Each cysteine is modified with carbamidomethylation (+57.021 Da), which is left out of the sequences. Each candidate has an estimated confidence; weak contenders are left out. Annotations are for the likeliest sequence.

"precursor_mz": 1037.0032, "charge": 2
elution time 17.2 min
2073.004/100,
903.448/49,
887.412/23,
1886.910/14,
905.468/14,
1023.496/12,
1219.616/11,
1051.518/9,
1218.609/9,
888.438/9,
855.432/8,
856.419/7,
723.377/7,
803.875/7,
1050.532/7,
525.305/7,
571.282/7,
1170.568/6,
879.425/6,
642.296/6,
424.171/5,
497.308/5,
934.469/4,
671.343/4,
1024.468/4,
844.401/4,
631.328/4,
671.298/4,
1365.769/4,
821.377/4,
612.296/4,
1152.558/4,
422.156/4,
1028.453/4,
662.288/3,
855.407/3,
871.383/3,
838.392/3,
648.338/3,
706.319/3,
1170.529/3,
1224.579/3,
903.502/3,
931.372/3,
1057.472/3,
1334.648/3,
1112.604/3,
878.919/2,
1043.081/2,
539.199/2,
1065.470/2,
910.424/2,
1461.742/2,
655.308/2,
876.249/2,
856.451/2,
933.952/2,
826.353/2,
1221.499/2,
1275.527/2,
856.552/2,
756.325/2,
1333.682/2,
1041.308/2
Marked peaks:
  525.305 b5
  571.282 internal PAFPGT
  648.338 y5
  723.377 b7-H2O
  838.392 b8-NH3
  855.432 b8
  878.919 y16-NH3^2+
  887.412 y16^2+
  903.448 y8
  934.469 b9-H2O
  1023.496 b10
  1050.532 y9
  1152.558 b11-H2O
  1170.568 b11
  1218.609 y11
  1219.616 y11 iso1
  1886.910 y17
  2073.004 prec
Candidates:
1. VSLPQSENPAFPGTLICDK 90%
Error: -15.9 ppm
Share of listed intensity explained: 62%
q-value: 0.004
Protein: Zona pellucida sperm-binding protein 2 (Zp2, P20239)
Position in protein: 35-53
Taxon: Mus musculus
Observed mass: 2071.992 Da
Termini: one end was not made by the enzyme
Stretches of unproven order: V1-S2, P4-Q5, S6-N8, P9-A10, P12-T14, L15-K19

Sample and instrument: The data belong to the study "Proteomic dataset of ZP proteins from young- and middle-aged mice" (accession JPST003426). Sample from Mus musculus. Sample conditions: material: zona pellucida from MII oocytes. The proteins had been digested by trypsin.